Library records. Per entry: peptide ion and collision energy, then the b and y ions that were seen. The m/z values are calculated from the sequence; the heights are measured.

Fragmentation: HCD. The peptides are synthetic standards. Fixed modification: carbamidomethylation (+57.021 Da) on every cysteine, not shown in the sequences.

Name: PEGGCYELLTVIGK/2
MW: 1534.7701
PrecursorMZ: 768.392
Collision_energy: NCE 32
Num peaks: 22
147.113 38 y1+
204.134 100 y2+
227.103 83 b2+
284.124 31 b3+
317.218 78 y3+
341.146 14 b4+
416.287 21 y4+
501.176 12 b5+
517.334 42 y5+
630.419 22 y6+
664.240 9 b6+
743.503 24 y7+
793.282 31 b7+
872.545 21 y8+
906.366 38 b8+
1019.450 17 b9+
1035.609 21 y9+
1120.498 12 b10+
1219.566 9 b11+
1252.661 10 y11+
1309.682 47 y12+
1438.725 14 y13+

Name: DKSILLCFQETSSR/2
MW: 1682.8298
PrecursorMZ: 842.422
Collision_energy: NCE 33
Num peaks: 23
175.119 8 y1+
244.129 35 b2+
262.151 3 y2+
331.161 26 b3+
349.183 7 y3+
444.245 18 b4+
450.231 17 y4+
557.329 13 b5+
579.273 10 y5+
670.413 7 b6+
707.332 16 y6+
784.909 6 y13++
830.444 3 b7+
854.400 32 y7+
977.512 1 b8+
1014.431 98 y8+
1105.571 1 b9+
1127.515 100 y9+
1240.599 96 y10+
1335.661 1 b11+
1353.683 26 y11+
1422.693 5 b12+
1440.715 43 y12+

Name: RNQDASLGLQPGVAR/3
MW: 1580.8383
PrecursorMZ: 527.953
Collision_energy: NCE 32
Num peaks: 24
175.119 4 y1+
246.156 4 y2+
250.153 15 y5++
257.622 1 b4++
336.657 2 b6++
345.224 1 y3+
393.199 1 b7++
399.210 1 b3+
402.246 11 y4+
421.709 7 b8++
499.293 100 y10++
499.299 100 y5+
514.237 8 b4+
585.274 6 b5+
627.357 17 y6+
672.306 24 b6+
740.441 4 y7+
785.390 11 b7+
797.463 16 y8+
842.411 55 b8+
910.547 2 y9+
955.496 14 b9+
997.579 1 y10+
1083.554 8 b10+

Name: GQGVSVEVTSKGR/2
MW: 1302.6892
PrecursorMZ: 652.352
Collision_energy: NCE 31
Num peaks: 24
175.119 3 y1+
186.087 30 b2+
232.140 6 y2+
243.109 32 b3+
342.177 10 b4+
360.235 2 y3+
388.717 2 y7++
429.209 3 b5+
438.251 3 y8++
447.267 8 y4+
481.767 16 y9++
528.278 2 b6+
531.301 9 y10++
548.315 21 y5+
559.812 28 y11++
623.841 3 y12++
647.383 25 y6+
657.320 1 b7+
756.389 1 b8+
776.426 54 y7+
875.495 27 y8+
962.527 100 y9+
1061.595 6 y10+
1118.616 35 y11+

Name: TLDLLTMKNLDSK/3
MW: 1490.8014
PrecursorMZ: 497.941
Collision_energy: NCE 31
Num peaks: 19
147.113 11 y1+
215.139 29 b2+
234.145 62 y2+
330.166 13 b3+
349.172 6 y3+
352.701 1 y6++
418.221 2 y7++
443.250 10 b4+
462.256 3 y4+
468.745 15 y8++
525.287 29 y9++
576.299 14 y5+
581.829 17 y10++
639.342 100 y11++
695.884 20 y12++
704.394 19 y6+
835.434 20 y7+
936.482 42 y8+
1049.566 15 y9+

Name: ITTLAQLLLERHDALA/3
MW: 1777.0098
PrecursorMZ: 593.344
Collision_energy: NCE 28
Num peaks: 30
203.139 3 y2+
215.139 35 b2+
274.176 1 y3+
316.187 2 b3+
341.685 1 y6++
389.203 1 y4+
429.271 1 b4+
462.749 1 y8++
500.308 1 b5+
519.291 1 y9++
526.262 2 y5+
575.833 2 y10++
628.366 1 b6+
639.862 8 y11++
675.380 32 y12++
682.363 5 y6+
731.922 24 y13++
741.451 1 b7+
752.928 1 b13++
782.446 100 y14++
788.446 9 b14++
811.406 5 y7+
832.970 59 y15++
844.988 1 b15++
854.535 1 b8+
924.490 6 y8+
1037.574 5 y9+
1150.658 3 y10+
1278.716 1 y11+
1349.754 1 y12+

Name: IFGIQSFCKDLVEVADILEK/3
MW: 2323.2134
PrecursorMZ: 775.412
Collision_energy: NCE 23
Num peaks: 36
147.113 8 y1+
261.160 34 b2+
276.155 10 y2+
318.181 21 b3+
389.239 8 y3+
431.265 9 b4+
458.753 3 y8++
502.324 11 y4+
508.287 7 y9++
559.324 9 b5+
598.792 38 b10++
617.350 21 y5+
646.356 2 b6+
655.334 34 b11++
686.390 3 y12++
688.388 49 y6+
704.868 22 b12++
766.405 10 y13++
769.390 47 b13++
787.456 48 y7+
818.924 11 b14++
839.940 8 y14++
854.442 2 b15++
883.456 24 y15++
911.956 8 b16++
916.499 86 y8+
947.485 46 y16++
1004.027 3 y17++
1015.567 37 y9+
1032.538 100 y18++
1106.072 21 y19++
1128.651 3 y10+
1196.577 9 b10+
1243.678 3 y11+
1309.661 14 b11+
1408.729 7 b12+

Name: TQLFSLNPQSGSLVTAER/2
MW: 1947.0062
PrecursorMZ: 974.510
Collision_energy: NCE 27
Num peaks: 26
175.119 4 y1+
230.114 21 b2+
304.162 3 y2+
343.198 21 b3+
375.199 4 y3+
476.246 15 y4+
490.266 7 b4+
572.801 4 y11++
575.315 9 y5+
577.298 4 b5+
688.399 3 y6+
690.382 5 b6+
775.431 2 y7+
803.415 3 y15++
804.425 6 b7+
832.452 10 y8+
859.957 3 y16++
919.484 11 y9+
1047.543 3 y10+
1144.596 100 y11+
1258.639 37 y12+
1371.723 12 y13+
1458.755 19 y14+
1573.822 1 b15+
1605.823 9 y15+
1718.907 3 y16+

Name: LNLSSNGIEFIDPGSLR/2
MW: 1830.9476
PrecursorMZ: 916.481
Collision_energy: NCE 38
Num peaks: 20
175.119 7 y1+
228.134 20 b2+
288.203 1 y2+
341.218 3 b3+
375.235 1 y3+
428.250 1 b4+
432.257 1 y4+
529.309 100 y5+
629.325 1 b6+
644.336 4 y6+
686.347 1 b7+
757.420 2 y7+
904.489 4 y8+
1033.531 6 y9+
1146.615 1 y10+
1203.637 3 y11+
1317.680 1 y12+
1404.712 1 y13+
1491.744 1 y14+
1604.828 1 y15+

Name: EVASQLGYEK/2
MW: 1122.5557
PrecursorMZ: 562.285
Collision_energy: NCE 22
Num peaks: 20
147.113 13 y1+
229.118 46 b2+
276.155 17 y2+
300.155 10 b3+
387.187 2 b4+
412.711 28 y7++
439.219 21 y3+
448.230 45 y8++
496.240 85 y4+
497.764 4 y9++
515.246 2 b5+
609.324 62 y5+
628.330 4 b6+
685.352 1 b7+
737.383 35 y6+
824.415 57 y7+
848.415 1 b8+
895.452 100 y8+
977.457 2 b9+
994.520 1 y9+